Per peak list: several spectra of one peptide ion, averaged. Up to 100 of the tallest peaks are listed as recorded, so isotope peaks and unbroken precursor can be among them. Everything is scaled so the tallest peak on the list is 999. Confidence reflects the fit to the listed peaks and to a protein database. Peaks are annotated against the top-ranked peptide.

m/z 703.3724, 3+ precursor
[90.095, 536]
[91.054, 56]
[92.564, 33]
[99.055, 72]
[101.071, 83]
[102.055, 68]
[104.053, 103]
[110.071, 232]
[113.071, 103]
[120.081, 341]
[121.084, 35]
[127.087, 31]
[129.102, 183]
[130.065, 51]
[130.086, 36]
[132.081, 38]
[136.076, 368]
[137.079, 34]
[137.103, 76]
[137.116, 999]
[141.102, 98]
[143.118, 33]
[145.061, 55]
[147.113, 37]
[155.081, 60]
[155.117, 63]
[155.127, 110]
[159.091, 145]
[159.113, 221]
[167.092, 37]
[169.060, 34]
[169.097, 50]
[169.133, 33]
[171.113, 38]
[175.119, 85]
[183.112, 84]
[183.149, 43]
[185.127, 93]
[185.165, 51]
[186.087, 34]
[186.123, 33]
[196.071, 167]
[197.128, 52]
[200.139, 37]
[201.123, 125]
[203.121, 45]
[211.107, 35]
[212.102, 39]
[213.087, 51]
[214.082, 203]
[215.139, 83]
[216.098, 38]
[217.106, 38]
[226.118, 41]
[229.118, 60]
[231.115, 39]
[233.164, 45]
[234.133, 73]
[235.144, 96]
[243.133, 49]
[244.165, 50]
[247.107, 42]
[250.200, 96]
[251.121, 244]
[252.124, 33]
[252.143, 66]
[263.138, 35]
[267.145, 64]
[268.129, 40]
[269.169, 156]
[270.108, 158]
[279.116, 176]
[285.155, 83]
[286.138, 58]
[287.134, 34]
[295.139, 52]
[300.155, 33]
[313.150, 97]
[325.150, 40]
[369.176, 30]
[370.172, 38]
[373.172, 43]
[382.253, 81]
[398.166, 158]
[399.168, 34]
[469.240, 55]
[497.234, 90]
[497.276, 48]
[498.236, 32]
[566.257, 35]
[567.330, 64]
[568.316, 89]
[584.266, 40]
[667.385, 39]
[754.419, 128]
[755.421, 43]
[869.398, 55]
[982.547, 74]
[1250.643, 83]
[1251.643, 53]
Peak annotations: 101.07: Imm-Q, 104.05: Imm-M, 120.08: Imm-F, 121.08: Imm-F iso1, 137.12: y1-H2O, 145.06: b2, 155.13: y1, 214.08: b3-H2O, 252.14: y2-NH3, 269.17: y2, 270.11: internal PGD, 286.14: internal VAD, 300.16: internal ADL, 313.15: b4-H2O, 373.17: internal SVAD, 382.25: y3, 398.17: internal PGDQ, 399.17: internal PGDQ iso1, 497.23: internal PGDQV, 497.28: y4, 498.24: internal PGDQV iso1, 568.32: y5, 584.27: internal PGDQVS, 667.39: y6, 754.42: y7, 755.42: y7 iso1, 1250.64: y12, 1251.64: y12 iso1
Top candidate: GSSVMFLK(+8.01)PGDQVSVADLNK(+8.01) - confident, 99%
Modified residues: a heavy SILAC label on K8 and a heavy SILAC label on K20
Elemental formula: C79[13C]12H150N20[15N]4O30S
Bond coverage: 9 of 19
Protein match: D-alanyl-D-alanine carboxypeptidase DacC (dacC, P08506)
Position in protein: 107-126
Protein's organism: Escherichia coli

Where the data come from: Source organism: Escherichia coli. Fragmentation used: HCD.